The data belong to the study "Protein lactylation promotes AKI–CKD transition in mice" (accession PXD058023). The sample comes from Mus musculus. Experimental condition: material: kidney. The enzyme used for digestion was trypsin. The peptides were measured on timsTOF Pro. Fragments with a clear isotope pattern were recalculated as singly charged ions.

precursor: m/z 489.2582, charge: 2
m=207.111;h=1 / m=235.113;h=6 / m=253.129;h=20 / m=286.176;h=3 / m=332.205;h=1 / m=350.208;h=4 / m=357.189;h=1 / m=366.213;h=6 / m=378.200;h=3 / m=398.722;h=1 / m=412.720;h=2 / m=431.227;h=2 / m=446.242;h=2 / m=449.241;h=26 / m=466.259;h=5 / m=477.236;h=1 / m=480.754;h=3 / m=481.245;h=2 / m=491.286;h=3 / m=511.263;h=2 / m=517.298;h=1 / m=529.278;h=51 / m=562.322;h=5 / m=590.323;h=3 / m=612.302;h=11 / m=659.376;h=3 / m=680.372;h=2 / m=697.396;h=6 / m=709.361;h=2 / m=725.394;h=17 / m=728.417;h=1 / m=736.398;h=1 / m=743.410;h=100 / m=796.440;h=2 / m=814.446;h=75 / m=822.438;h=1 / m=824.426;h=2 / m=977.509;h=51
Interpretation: YAK[hydroxyisobutyryl]YLPH
P(correct): 90%
Mods: hydroxyisobutyrylation on K3 | Calculated monoisotopic mass: 976.5018 Da | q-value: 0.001 | Source protein: Small ribosomal subunit protein uS7 (Rps5, P97461) | Protein positions: 45-51 | Organism: Mus musculus | Residues whose order the peaks leave open: none
Peak annotations:
ion	m/z
y2	253.129
y3	366.213
y4	529.278
y5	743.410
y6	814.446
b3	449.241
b4	612.302
b5	725.394
b6	822.438
y4-H2O	511.263
b3-H2O	431.227
a2	207.111
a5	697.396
precursor	977.509
internal-AK[hydroxyisobutyryl]	286.176
internal-K[hydroxyisobutyryl]Y-CO	350.208
internal-K[hydroxyisobutyryl]Y	378.200
internal-K[hydroxyisobutyryl]YL	491.286
internal-AK[hydroxyisobutyryl]YL	562.322